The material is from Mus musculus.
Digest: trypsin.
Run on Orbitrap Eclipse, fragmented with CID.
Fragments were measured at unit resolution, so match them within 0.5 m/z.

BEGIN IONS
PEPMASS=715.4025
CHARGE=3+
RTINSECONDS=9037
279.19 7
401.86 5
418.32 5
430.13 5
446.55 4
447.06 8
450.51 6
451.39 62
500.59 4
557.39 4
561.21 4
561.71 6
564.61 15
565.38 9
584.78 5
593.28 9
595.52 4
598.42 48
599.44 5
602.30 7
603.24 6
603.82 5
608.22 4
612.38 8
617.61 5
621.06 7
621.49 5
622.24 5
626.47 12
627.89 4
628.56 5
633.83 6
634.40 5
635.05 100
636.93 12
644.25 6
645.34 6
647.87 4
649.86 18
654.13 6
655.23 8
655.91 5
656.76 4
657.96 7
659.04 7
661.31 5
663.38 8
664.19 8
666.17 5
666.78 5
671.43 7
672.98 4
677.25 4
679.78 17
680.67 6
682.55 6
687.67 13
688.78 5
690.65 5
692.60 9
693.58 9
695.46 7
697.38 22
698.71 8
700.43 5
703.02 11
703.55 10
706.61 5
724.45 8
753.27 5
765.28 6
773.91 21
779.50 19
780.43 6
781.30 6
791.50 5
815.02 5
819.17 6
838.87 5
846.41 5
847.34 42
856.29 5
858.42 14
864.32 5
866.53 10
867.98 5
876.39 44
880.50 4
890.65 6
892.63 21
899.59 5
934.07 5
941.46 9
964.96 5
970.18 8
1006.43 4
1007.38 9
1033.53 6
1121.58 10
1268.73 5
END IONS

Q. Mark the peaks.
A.
| m/z | ion |
|---|---|
| 635.05 | b8++ |
| 451.39 | y1 |
| 598.42 | y2 |
| 876.39 | y4 |
| 847.34 | b11++ or y11++ |
| 773.91 | b10++ |
| 892.63 | b5 |
| 779.50 | b4 |
| 858.42 | y4-H2O |
| 1121.58 | b7 |
| 695.46 | y3-H2O |
| 780.43 | b4 M+1 |
| 599.44 | y2 M+1 |
| 1268.73 | b8 |

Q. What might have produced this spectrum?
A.
  (tmtpro)-FITLIDNFYDFK(tmtpro), very strong, 99%

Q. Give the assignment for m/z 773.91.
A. m/z 773.91 is labelled b10++, which refers to the first 10 residues (FITLIDNFYD), charge 2+.

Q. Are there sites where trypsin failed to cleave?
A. No missed sites.

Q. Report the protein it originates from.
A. AFG1-like ATPase (Afg1l, Q3V384), residues 390 to 401.